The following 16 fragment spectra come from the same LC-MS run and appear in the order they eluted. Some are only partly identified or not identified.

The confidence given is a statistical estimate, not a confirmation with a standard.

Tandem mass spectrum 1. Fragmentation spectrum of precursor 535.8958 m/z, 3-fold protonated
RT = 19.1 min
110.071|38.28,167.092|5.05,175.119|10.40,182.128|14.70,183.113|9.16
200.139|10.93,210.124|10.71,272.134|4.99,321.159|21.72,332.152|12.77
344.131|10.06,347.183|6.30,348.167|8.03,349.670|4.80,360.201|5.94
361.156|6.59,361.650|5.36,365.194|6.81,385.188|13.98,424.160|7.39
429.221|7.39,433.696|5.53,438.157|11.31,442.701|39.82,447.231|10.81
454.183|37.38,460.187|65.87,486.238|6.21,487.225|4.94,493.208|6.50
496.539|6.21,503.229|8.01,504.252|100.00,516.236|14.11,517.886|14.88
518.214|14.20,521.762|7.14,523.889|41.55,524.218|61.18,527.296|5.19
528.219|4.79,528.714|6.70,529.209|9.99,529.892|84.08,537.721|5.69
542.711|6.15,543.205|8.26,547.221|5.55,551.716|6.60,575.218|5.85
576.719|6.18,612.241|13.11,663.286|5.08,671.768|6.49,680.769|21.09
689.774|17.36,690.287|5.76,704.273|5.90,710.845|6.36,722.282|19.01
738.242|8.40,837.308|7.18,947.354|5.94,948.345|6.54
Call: QVHADFDAGHGSANR with an aluminium ion in place of three protons (+23.958 Da); the site is not settled
Chance of being right: 90%
Runners-up: -
Assignments: y1 175.119, y3 360.201, y4 447.231, y5 504.252, y6++ 321.159, y7++ 349.670, y8++ 385.188, y9++ 442.701, y10++ 516.236, y13++ 689.774, y13+++ 460.187, y14+++ 493.208, b3 365.194, b5 575.218, b6 722.282, b6++ 361.650, b7 837.308, b10++ 551.716, y2-NH3 272.134, y4-H2O 429.221, y5-H2O 486.238, y5-NH3 487.225, y9-H2O++ 433.696, y11-H2O++ 576.719, y12-H2O++ 612.241, y13-H2O++ 680.769, b2-H2O 210.124, b3-H2O 347.183, b3-NH3 348.167, b6-H2O 704.273, b9-H2O 947.354, b9-NH3 948.345, b10-H2O++ 542.711, b10-NH3++ 543.205, a2 200.139, a5 547.221, precursor-H2O+++ 529.892, imm(H) 110.071

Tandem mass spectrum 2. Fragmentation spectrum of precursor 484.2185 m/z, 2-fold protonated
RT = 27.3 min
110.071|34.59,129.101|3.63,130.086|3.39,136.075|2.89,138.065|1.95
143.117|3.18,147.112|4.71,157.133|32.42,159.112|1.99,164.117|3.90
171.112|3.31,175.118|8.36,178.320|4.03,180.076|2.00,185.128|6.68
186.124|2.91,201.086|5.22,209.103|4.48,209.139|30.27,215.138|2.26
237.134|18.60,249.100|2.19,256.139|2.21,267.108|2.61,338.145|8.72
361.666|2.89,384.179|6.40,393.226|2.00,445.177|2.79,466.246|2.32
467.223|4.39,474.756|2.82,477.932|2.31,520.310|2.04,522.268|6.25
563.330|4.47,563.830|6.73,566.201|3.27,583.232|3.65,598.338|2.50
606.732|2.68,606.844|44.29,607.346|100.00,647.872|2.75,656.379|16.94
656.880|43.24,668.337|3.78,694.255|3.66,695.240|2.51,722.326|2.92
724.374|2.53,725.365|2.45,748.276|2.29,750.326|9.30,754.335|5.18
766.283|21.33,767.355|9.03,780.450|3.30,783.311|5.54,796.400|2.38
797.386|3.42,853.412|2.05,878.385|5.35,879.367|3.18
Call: AIAHEC(+125.05)QA
Chance of being right: 98%
Runners-up: -
Calculated monoisotopic mass: 966.4229 Da
Mass error: -0.5 ppm
Cleavages seen: 5 of 7
Specificity: one end was not made by the enzyme
Order not fixed by the main ion series: A1-I2, A3-H4
Assignments: y6 783.311, b2 185.128, b4 393.226, b5 522.268, b6 750.326, b7 878.385, y2-NH3 201.086, y5-NH3 695.240, y6-NH3 766.283, y7-NH3 879.367, a2 157.133, a6 722.326, int(AHE) 338.145, int(AHEC(+125.05)) 566.201, imm(H) 110.071

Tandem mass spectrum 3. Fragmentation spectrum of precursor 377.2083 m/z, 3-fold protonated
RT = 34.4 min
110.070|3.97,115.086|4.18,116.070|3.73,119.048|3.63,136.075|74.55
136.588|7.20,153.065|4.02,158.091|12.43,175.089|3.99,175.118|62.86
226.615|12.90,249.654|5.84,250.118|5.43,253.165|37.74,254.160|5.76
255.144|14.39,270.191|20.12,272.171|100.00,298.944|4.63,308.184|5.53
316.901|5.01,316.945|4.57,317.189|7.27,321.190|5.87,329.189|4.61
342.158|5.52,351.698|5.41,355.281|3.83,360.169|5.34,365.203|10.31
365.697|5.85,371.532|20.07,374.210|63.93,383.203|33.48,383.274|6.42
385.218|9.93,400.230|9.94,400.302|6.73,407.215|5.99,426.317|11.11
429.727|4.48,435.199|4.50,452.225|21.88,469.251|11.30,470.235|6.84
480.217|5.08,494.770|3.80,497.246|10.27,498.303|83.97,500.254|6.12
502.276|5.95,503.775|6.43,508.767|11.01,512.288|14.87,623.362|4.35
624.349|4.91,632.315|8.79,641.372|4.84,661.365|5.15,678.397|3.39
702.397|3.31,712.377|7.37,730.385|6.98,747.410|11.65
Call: LRLDYS(-18.01)QPR
Chance of being right: 90%
Runners-up: -
Calculated monoisotopic mass: 1128.6040 Da
Mass error: -0.8 ppm
Cleavages seen: 8 of 8
Order not fixed by the main ion series: none
Assignments: y1 175.118, y2 272.171, y2++ 136.588, y3 400.230, y4 469.251, y5 632.315, y8++ 508.767, b2 270.191, b3 383.274, b4 498.303, b4++ 249.654, b5 661.365, b6 730.385, b6++ 365.697, b7++ 429.727, y1-NH3 158.091, y2-H2O 254.160, y2-NH3 255.144, y3-NH3 383.203, y4-NH3 452.225, y4-NH3++ 226.615, y8-NH3++ 500.254, b2-NH3 253.165, b6-H2O 712.377, a3 355.281, precursor-NH3+++ 371.532, int(RLD) 385.218, imm(Y) 136.075

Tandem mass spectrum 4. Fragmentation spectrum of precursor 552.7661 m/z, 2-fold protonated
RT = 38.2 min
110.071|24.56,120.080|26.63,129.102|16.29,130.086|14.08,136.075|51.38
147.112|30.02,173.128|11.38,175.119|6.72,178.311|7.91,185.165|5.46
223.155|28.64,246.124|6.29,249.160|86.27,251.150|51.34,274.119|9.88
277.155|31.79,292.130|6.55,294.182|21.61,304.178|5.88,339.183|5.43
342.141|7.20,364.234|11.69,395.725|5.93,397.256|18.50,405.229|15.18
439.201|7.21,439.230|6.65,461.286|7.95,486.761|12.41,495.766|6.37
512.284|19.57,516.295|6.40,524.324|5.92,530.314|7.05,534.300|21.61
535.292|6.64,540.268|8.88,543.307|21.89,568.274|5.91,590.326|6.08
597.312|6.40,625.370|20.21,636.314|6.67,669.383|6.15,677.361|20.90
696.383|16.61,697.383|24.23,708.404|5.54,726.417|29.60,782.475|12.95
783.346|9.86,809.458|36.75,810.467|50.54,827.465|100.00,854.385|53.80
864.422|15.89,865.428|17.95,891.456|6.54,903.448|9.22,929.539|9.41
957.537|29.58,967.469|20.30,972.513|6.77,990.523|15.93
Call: HLAGADFMSR
Chance of being right: 99%
Runners-up: -
Calculated monoisotopic mass: 1103.5182 Da
Mass error: -0.5 ppm
Cleavages seen: 5 of 9
Specificity: one end was not made by the enzyme
Order not fixed by the main ion series: G4-D6, F7-S9
Assignments: y1 175.119, y4 540.268, y7 783.346, y8 854.385, y9 967.469, b2 251.150, b3-H2O 304.178, a2 223.155, imm(H) 110.071, imm(F) 120.080

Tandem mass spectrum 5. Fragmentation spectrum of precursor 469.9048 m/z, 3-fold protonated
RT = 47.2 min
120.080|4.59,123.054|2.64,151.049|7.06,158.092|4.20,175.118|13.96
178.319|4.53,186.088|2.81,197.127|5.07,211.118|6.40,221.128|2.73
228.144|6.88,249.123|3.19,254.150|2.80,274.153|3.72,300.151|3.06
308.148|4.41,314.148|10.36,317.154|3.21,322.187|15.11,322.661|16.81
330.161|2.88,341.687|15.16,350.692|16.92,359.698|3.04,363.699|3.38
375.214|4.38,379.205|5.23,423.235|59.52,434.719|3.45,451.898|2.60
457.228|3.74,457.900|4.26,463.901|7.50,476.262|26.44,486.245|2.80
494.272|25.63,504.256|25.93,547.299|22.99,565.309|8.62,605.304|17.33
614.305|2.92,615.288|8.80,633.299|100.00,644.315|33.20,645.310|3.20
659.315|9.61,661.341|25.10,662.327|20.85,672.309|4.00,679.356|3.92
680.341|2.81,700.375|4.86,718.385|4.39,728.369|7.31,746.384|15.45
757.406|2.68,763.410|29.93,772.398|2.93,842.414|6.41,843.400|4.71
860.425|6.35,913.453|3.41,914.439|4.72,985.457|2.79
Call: ARFEEIN(-17.03)AATFR
Chance of being right: 75%
Runners-up: -
Assignments: y1 175.118, y2 322.187, y3 423.235, y4 494.272, y5 565.309, y6 662.327, b2 228.144, b3 375.214, b4 504.256, b5 633.299, b5++ 317.154, b6 746.384, b7 843.400, b8 914.439, y1-NH3 158.092, y4-H2O 476.262, y5-H2O 547.299, y5-H2O++ 274.153, y6-H2O 644.315, y6-H2O++ 322.661, y7-H2O 757.406, y7-H2O++ 379.205, b2-NH3 211.118, b4-H2O 486.245, b5-H2O 615.288, b5-H2O++ 308.148, b6-H2O 728.369, a5 605.304, a6 718.385, precursor-H2O+++ 463.901, int(TF-CO) 221.128, int(TF) 249.123, imm(F) 120.080

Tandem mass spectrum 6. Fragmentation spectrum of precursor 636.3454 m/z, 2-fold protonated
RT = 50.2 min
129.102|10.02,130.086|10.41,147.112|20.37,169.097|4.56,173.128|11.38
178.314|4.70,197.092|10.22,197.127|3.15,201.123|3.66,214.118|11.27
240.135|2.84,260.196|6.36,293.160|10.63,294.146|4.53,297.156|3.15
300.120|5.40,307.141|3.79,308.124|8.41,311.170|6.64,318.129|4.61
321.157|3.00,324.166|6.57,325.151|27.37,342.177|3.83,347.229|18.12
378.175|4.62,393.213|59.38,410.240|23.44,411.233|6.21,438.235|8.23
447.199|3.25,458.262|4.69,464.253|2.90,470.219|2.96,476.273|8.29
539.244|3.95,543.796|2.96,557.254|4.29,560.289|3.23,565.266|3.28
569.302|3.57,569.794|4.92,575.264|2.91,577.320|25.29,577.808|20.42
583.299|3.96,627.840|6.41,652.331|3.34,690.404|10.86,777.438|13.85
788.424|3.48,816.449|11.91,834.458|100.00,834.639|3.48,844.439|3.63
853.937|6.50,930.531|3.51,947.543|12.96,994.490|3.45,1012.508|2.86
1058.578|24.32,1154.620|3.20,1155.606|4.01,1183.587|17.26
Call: VNQ(-17.03)IGSITESIK
Chance of being right: 65%
Runners-up: VN(-17.03)QIGSITESIK (10%)
Assignments for the leading candidate: y1 147.112, y2 260.196, y3 347.229, y4 476.273, y5 577.320, y6 690.404, y7 777.438, y8 834.458, y9 947.543, y10 1058.578, b2 214.118, b3 325.151, b4 438.235, y1-H2O 129.102, y1-NH3 130.086, y4-H2O 458.262, y5-NH3 560.289, y8-H2O 816.449, y11-H2O++ 577.808, b2-NH3 197.092, b3-H2O 307.141, b3-NH3 308.124, b6-NH3 565.266, b10-H2O 994.490, a3 297.156, a4 410.240, int(SI-CO) 173.128, int(SI) 201.123, int(TES-H2O) 300.120, int(TES) 318.129

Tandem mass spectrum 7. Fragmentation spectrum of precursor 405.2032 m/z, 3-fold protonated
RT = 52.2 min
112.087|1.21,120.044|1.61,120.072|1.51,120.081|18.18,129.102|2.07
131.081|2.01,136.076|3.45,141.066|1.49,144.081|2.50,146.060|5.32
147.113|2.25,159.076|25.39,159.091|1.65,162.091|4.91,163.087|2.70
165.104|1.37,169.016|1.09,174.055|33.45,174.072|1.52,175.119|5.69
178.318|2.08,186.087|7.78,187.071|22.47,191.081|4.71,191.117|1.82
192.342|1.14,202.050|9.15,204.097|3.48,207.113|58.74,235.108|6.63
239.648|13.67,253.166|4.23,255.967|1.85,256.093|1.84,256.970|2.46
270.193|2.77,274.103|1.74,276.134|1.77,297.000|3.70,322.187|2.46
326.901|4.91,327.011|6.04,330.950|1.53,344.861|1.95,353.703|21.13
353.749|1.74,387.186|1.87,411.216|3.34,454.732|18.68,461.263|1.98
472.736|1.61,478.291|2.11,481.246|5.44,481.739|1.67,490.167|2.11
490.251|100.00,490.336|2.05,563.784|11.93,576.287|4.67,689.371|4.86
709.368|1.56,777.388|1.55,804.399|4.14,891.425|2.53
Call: SFASDLDRFR
Chance of being right: 99%
Runners-up: -
Calculated monoisotopic mass: 1212.5887 Da
Mass error: -0.8 ppm
Cleavages seen: 8 of 9
Specificity: one end was not made by the enzyme
Order not fixed by the main ion series: L6-D7
Assignments: y1 175.119, y2 322.187, y3 478.291, y3++ 239.648, y5++ 353.703, y6++ 411.216, y7++ 454.732, y8++ 490.251, y9++ 563.784, b2 235.108, y3-NH3 461.263, y4-NH3 576.287, y5-NH3 689.371, y6-NH3 804.399, y7-NH3 891.425, y8-H2O++ 481.246, y8-NH3++ 481.739, a2 207.113, int(AS-CO) 131.081, int(AS-H2O) 141.066, int(AS) 159.076, int(ASD-H2O) 256.093, int(ASD) 274.103, int(ASDL) 387.186, imm(R-NH3) 112.087, imm(F) 120.081

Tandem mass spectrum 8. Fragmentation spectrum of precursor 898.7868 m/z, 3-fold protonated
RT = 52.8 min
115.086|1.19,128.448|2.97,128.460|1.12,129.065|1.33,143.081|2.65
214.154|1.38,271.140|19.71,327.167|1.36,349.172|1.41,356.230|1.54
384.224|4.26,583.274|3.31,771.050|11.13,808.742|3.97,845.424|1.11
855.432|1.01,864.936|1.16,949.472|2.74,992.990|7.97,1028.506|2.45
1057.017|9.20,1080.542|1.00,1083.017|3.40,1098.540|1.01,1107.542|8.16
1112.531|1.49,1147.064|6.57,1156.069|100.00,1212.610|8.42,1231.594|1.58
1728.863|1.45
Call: AAQLPTGASTPSRPQPQD(-18.01)NIVSFSDK
Chance of being right: 25%
Runners-up: AAQLPTGAST(-18.01)PSRPQPQDNIVSFSDK (5%)
Assignments for the leading candidate: y3 349.172, y5 583.274, y11 1231.594, y17++ 949.472, y18++ 992.990, y19++ 1028.506, y20++ 1057.017, y21++ 1107.542, y22++ 1156.069, y23++ 1212.610, y23+++ 808.742, b2 143.081, b3 271.140, b4 384.224, y21-H2O++ 1098.540, y22-H2O++ 1147.064, a2 115.086, a4 356.230, int(GA) 129.065, int(PTGA) 327.167

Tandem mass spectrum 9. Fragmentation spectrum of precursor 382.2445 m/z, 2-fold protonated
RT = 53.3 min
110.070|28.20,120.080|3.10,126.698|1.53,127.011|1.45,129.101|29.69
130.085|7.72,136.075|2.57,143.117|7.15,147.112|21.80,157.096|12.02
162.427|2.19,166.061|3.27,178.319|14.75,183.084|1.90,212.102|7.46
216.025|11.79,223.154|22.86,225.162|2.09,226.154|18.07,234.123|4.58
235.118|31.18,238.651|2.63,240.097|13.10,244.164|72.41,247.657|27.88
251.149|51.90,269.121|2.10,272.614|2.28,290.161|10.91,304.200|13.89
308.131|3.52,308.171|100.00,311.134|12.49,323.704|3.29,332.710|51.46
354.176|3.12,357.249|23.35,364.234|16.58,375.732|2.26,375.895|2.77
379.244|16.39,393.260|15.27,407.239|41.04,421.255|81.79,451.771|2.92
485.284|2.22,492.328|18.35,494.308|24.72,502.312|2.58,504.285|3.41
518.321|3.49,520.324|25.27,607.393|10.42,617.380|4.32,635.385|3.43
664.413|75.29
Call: VGIHIPK
Chance of being right: 99%
Runners-up: -
Calculated monoisotopic mass: 762.4752 Da
Mass error: -1.0 ppm
Cleavages seen: 6 of 6
Specificity: one end was not made by the enzyme
Order not fixed by the main ion series: none
Assignments: y1 147.112, y2 244.164, y3 357.249, y4 494.308, y4++ 247.657, y5 607.393, y5++ 304.200, y6 664.413, y6++ 332.710, b2 157.096, b4 407.239, b5 520.324, b6 617.380, y1-NH3 130.085, y2-H2O 226.154, b5-H2O 502.312, a2 129.101, a4 379.244, a5 492.328, int(IH-CO) 223.154, int(IH) 251.149, int(GIH) 308.171, int(IHI) 364.234, int(GIHI) 421.255, imm(H) 110.070

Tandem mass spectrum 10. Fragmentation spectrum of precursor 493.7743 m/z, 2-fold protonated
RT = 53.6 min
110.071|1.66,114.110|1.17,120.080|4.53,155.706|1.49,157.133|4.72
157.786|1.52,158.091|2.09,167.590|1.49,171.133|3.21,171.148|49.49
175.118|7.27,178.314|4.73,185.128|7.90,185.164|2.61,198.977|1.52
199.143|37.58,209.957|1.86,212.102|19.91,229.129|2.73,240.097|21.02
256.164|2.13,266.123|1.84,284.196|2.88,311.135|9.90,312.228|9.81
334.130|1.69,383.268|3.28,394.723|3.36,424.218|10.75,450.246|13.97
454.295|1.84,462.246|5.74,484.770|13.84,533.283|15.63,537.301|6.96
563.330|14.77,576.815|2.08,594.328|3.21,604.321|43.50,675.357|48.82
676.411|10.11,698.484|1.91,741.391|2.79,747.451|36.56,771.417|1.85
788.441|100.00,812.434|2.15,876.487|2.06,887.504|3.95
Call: QE(-18.01)ALIGFAR
Chance of being right: 80%
Runners-up: -
Assignments: y1 175.118, y4 450.246, y5 563.330, y6 676.411, y7 747.451, b2 240.097, b3 311.135, b4 424.218, b5 537.301, b6 594.328, b7 741.391, b8 812.434, y1-NH3 158.091, y2-NH3 229.129, a2 212.102, precursor-H2O++ 484.770, int(LIG) 284.196, imm(F) 120.080

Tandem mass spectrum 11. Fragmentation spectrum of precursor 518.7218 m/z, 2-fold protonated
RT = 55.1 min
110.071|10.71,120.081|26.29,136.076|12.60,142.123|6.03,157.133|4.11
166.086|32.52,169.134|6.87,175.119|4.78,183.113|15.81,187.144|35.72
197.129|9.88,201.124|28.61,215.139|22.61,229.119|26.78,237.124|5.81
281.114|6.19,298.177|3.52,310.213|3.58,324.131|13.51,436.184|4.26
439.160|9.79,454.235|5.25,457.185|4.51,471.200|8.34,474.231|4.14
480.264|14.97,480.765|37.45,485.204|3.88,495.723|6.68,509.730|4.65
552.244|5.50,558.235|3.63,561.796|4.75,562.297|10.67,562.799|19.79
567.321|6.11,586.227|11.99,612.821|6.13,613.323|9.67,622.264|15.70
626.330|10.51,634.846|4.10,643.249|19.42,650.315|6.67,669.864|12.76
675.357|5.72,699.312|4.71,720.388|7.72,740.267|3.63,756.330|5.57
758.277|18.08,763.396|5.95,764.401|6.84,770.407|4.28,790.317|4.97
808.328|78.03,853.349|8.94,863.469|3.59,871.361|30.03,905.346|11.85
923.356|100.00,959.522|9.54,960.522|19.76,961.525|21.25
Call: LDGEHFGDF
Chance of being right: 99%
Runners-up: -
Calculated monoisotopic mass: 1035.4298 Da
Mass error: -0.7 ppm
Cleavages seen: 7 of 8
Specificity: one end was not made by the enzyme
Order not fixed by the main ion series: G3-E4
Assignments: y1 166.086, y2 281.114, y4 485.204, y5 622.264, y7 808.328, y8 923.356, b2 229.119, b5 552.244, b6 699.312, b7 756.330, b8 871.361, b8++ 436.184, y7-H2O 790.317, y8-H2O 905.346, b8-H2O 853.349, a2 201.124, int(GEH) 324.131, int(DGEH) 439.160, int(HFGD) 457.185, int(GEHF) 471.200, imm(H) 110.071, imm(F) 120.081

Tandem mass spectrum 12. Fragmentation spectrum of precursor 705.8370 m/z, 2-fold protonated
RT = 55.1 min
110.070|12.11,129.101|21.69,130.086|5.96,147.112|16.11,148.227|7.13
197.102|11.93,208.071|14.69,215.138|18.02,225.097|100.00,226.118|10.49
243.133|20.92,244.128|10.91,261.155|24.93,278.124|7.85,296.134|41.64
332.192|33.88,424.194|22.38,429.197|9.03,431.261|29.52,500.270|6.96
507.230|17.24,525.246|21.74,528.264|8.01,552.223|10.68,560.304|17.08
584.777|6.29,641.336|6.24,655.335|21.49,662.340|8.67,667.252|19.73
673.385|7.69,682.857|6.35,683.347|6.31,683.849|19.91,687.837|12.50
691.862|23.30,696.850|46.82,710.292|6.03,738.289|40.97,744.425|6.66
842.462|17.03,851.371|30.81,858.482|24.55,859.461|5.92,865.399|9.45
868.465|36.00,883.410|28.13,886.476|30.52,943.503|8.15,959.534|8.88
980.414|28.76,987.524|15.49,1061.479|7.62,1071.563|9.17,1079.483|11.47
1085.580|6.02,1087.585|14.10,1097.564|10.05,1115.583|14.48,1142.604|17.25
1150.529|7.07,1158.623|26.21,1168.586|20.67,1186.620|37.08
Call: LEADVDALEVANK with an aluminium ion in place of three protons (+23.958 Da) (unlocalised)
Chance of being right: 90%
Runners-up: -
Assignments: y1 147.112, y2 261.155, y3 332.192, y4 431.261, y5 560.304, y6 673.385, y7 744.425, y8 883.410, y11++ 584.777, b2 243.133, b4 429.197, b5 528.264, b6 667.252, b7 738.289, b8 851.371, b9 980.414, b10 1079.483, b11 1150.529, y1-H2O 129.101, y1-NH3 130.086, y2-NH3 244.128, y8-H2O 865.399, b10-H2O 1061.479, a2 215.138, a5 500.270, a7 710.292

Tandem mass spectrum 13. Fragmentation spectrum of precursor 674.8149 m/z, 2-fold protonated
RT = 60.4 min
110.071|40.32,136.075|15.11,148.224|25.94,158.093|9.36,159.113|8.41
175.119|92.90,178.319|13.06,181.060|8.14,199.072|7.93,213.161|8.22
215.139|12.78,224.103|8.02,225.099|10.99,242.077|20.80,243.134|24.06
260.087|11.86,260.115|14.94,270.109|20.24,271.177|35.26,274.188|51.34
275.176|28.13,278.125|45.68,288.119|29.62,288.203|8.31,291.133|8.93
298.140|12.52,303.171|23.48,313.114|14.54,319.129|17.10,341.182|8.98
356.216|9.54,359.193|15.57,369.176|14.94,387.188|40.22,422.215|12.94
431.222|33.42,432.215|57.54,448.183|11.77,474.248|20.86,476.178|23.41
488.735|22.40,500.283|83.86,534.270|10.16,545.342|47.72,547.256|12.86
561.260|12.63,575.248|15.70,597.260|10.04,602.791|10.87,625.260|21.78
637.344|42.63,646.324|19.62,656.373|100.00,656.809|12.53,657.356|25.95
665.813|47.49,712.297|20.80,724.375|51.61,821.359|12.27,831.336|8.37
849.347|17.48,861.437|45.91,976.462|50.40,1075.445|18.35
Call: GSDIDHSHPEVR
Chance of being right: 99%
Runners-up: -
Calculated monoisotopic mass: 1347.6167 Da
Mass error: -1.1 ppm
Cleavages seen: 9 of 11
Specificity: one end was not made by the enzyme
Order not fixed by the main ion series: G1-S2, P9-E10
Assignments: y1 175.119, y2 274.188, y4 500.283, y5 637.344, y6 724.375, y7 861.437, y7++ 431.222, y8 976.462, y8++ 488.735, y10++ 602.791, b3 260.087, b6 625.260, b7 712.297, b8 849.347, b10 1075.445, y1-NH3 158.093, y7-H2O++ 422.215, b3-H2O 242.077, b8-H2O 831.336, a6 597.260, a8 821.359, precursor-H2O++ 665.813, int(HS) 225.099, imm(H) 110.071

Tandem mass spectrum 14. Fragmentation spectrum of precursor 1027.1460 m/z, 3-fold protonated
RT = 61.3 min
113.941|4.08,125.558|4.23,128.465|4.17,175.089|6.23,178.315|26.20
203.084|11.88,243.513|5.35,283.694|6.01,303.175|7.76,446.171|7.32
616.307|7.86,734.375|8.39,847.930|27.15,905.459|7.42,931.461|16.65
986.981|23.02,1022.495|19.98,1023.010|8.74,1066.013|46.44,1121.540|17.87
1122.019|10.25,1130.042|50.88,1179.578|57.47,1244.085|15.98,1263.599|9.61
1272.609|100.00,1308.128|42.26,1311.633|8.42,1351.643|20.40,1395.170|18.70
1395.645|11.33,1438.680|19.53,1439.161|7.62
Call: MASSSAGEVQSAYDNLRPAPDMAISPEQR via the M+1 peak
Chance of being right: 99%
Runners-up: -
Calculated monoisotopic mass: 3077.4182 Da
Cleavages seen: 18 of 28
Order not fixed by the main ion series: M1-A2, N15-L16, P18-D21, M22-I24, S25-E27, Q28-R29
Assignments: y2 303.175, y5 616.307, y8 931.461, y12 1311.633, y13++ 734.375, y15++ 847.930, y16++ 905.459, y17++ 986.981, y18++ 1022.495, y19++ 1066.013, y20++ 1130.042, y21++ 1179.578, y22++ 1244.085, y23++ 1272.609, y24++ 1308.128, y25++ 1351.643, y26++ 1395.170, y27++ 1438.680, b2 203.084, y20-NH3++ 1121.540, y23-H2O++ 1263.599, b5-H2O 446.171, a2 175.089

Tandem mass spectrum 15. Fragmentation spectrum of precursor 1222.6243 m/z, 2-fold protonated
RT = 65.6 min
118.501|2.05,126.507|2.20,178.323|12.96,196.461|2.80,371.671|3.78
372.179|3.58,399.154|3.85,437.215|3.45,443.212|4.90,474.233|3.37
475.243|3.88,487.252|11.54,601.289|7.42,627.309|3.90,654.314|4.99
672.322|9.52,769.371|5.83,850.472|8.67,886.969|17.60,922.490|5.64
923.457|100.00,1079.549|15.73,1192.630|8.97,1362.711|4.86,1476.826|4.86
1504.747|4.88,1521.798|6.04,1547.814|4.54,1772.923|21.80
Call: ALEESAAPGAANGLLGVPGPANPQ(+0.98)GGK
Chance of being right: 75%
Runners-up: -
Assignments: y5 487.252, y10 923.457, y12 1079.549, y13 1192.630, y17 1547.814, y20++ 886.969, y21++ 922.490, b4 443.212, b6 601.289, b7 672.322, b8 769.371, b17 1521.798, b20 1772.923, b7-H2O 654.314, b17-NH3 1504.747, int(LEE) 372.179, int(PGPAN) 437.215

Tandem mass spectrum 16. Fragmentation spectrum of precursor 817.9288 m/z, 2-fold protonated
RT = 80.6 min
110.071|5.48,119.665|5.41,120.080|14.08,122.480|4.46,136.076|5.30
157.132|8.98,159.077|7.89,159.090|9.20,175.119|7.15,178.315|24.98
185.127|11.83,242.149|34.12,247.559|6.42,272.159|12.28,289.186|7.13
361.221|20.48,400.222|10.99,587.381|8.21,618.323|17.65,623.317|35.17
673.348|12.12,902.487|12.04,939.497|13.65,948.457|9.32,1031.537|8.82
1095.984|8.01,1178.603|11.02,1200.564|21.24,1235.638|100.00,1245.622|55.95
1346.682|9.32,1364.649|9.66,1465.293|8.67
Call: GLVEGFEGEEILSVR via the M+1 peak
Chance of being right: 99%
Runners-up: -
Calculated monoisotopic mass: 1632.8359 Da
Cleavages seen: 8 of 14
Order not fixed by the main ion series: G1-V3, G8-E10, S13-V14
Assignments: y1 175.119, y3 361.221, y5 587.381, y8 902.487, y9 1031.537, y10 1178.603, y11 1235.638, y11++ 618.323, y12 1364.649, y12-H2O 1346.682, imm(F) 120.080

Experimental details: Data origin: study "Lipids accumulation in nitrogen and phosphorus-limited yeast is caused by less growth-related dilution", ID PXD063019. Species listed for the study: Yarrowia lipolytica and Rhodotorula toruloides. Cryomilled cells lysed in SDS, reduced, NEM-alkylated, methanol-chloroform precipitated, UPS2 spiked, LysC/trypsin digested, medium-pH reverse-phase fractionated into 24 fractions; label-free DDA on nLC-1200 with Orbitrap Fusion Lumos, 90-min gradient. Experimental condition: strain: IFO0880; material: cells; method: label-free data-dependent acquisition, Orbitrap Fusion Lumos. Digestion of the proteins employed trypsin. The method of fragmentation was HCD.